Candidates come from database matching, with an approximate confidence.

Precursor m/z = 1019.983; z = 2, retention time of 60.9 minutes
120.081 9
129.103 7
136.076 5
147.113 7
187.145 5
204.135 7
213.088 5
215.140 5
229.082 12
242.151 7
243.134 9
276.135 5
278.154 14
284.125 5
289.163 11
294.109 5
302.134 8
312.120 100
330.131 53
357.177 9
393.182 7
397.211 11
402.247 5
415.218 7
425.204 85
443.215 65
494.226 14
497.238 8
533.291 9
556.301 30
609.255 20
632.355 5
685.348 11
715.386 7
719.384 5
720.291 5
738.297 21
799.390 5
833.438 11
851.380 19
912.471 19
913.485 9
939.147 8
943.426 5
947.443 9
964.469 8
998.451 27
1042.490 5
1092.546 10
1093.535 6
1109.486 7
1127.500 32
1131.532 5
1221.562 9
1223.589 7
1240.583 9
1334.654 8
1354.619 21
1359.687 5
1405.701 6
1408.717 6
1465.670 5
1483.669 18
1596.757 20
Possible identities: {"(ac)-GETILENIEFLEDTDMK": 0.99}
Elemental formula: C88H139N19O34S
Monoisotopic mass: 2037.9453 Da
Share of listed intensity explained: 76%
Cleavages seen: 15 of 16
Source protein: Vascular cell adhesion protein 1 (VCAM1, P19320)
Protein's organism: Homo sapiens
Neutral mass: 2037.951 Da
Marked peaks:
120.081 9 <imm F>
129.103 7 <y1-H2O>
136.076 5 <none>
147.113 7 <y1>
187.145 5 <internal TI-CO>
204.135 7 <none>
213.088 5 <none>
215.140 5 <internal TI>
229.082 12 <b2>
242.151 7 <none>
243.134 9 <internal LE>
276.135 5 <none>
278.154 14 <y2>
284.125 5 <none>
289.163 11 <none>
294.109 5 <none>
302.134 8 <a3>
312.120 100 <b3-H2O>
330.131 53 <b3>
357.177 9 <internal LEN>
393.182 7 <y3>
397.211 11 <none>
402.247 5 <none>
415.218 7 <a4>
425.204 85 <b4-H2O>
443.215 65 <b4>
494.226 14 <y4>
497.238 8 <none>
533.291 9 <none>
556.301 30 <b5>
609.255 20 <y5>
632.355 5 <none>
685.348 11 <b6>
715.386 7 <none>
719.384 5 <none>
720.291 5 <y6-H2O>
738.297 21 <y6>
799.390 5 <b7>
833.438 11 <none>
851.380 19 <y7>
912.471 19 <b8>
913.485 9 <none>
939.147 8 <none>
943.426 5 <none>
947.443 9 <none>
964.469 8 <none>
998.451 27 <y8>
1042.490 5 <none>
1092.546 10 <none>
1093.535 6 <none>
1109.486 7 <y9-H2O>
1127.500 32 <y9>
1131.532 5 <none>
1221.562 9 <none>
1223.589 7 <none>
1240.583 9 <y10>
1334.654 8 <none>
1354.619 21 <y11>
1359.687 5 <none>
1405.701 6 <none>
1408.717 6 <none>
1465.670 5 <y12-H2O>
1483.669 18 <y12>
1596.757 20 <y13>

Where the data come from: Biological source: Homo sapiens. Protein digestion was performed with trypsin. Fragment ions were generated by HCD.